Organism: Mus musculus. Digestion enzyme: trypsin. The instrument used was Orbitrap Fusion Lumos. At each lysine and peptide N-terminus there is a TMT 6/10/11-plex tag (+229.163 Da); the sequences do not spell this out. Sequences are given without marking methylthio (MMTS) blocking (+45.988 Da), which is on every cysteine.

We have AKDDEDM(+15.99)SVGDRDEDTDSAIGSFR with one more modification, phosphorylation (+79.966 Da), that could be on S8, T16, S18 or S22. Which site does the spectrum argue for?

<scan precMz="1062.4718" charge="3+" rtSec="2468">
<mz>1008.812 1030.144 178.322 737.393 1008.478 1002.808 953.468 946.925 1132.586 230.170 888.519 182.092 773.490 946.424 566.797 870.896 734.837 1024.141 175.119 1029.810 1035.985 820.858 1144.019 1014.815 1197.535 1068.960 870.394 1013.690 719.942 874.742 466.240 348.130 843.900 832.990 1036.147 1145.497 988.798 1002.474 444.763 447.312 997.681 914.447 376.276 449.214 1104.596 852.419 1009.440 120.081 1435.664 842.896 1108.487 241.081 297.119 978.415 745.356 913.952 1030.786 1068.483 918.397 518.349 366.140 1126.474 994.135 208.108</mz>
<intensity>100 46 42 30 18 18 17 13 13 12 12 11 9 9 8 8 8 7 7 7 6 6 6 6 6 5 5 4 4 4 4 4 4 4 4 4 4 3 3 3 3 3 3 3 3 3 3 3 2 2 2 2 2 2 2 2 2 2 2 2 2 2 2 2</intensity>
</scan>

The site is S8, and the peptide is written AKDDEDM(+15.99)S(+79.97)VGDRDEDTDSAIGSFR. The signal assigned to y13++ at 734.837, y15++ at 820.858 and y9 at 953.468 is compatible with S8 and not with T16. On the basis of y13++ at 734.837, y7 at 737.393 and y9 at 953.468, the site that fits is S8, not S18. y13++ at 734.837, y7 at 737.393 and y9 at 953.468 can be matched with the modification on S8, but not with it on S22.

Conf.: near certain
Ions assigned: 175.119 y1, 466.240 y4, 737.393 y7, 852.419 y8, 953.468 y9, 1197.535 y11, 734.837 y13++, 820.858 y15++, 870.394 y16++, 773.490 b3, 888.519 b4, 444.763 b4++, 1132.586 b6, 566.797 b6++, 449.214 y4-NH3, 978.415 y18-H3PO4++, 1104.596 a6, 1029.810 prec-H3PO4+++, 120.081 imm F, 230.170 tag ion, 870.896 y16++ isotope